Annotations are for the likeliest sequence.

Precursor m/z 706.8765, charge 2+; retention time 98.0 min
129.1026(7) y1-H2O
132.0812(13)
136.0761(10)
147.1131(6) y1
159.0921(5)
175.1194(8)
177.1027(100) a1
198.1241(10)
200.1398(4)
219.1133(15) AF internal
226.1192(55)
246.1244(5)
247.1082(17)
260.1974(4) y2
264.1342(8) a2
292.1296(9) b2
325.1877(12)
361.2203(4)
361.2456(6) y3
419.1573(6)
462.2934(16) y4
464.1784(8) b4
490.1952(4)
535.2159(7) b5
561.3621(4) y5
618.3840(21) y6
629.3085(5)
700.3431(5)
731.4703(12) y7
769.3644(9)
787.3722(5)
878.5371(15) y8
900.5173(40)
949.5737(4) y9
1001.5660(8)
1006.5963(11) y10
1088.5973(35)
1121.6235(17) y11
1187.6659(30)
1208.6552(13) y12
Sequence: (cam)-FSDGAFLGVTTLK
Probability correct: 85%
Chemical formula: C65H101N15O20; Precursor error: +2.6 ppm; Cleavages seen: 12 of 12; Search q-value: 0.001; Source protein: Chondroadherin (CHAD, O15335); Taxon: Homo sapiens

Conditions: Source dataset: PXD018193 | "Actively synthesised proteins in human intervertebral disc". Taxonomy: Homo sapiens. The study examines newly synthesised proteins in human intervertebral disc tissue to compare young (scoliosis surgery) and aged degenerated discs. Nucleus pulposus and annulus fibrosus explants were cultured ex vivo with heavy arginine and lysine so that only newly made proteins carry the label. The peptides result from digestion with trypsin. The mass spectrometer used was Orbitrap Fusion Lumos, with HCD as the fragmentation method.